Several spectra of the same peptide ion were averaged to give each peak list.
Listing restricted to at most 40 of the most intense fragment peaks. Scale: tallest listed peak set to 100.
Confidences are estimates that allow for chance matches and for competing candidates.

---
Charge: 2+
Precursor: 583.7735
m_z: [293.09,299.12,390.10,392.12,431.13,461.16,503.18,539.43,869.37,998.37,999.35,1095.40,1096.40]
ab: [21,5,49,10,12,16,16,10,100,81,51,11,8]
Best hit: APEYLAMDEK
Match probability: 90%
PTMs: none; Chemical formula: C51H79N11O18S; Calculated monoisotopic mass: 1165.5325 Da; Explained intensity: 71%; Cleavages seen: 4 of 9
Matched peaks:
m/z 461.16: b4
m/z 539.43: y9-H2O++
m/z 869.37: y7
m/z 998.37: y8
m/z 999.35: y8 iso1
m/z 1095.40: y9
m/z 1096.40: y9 iso1

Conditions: The sample was obtained from Zea mays. How were the ions fragmented? By HCD. The fragment scans are low resolution (about ±0.5 m/z).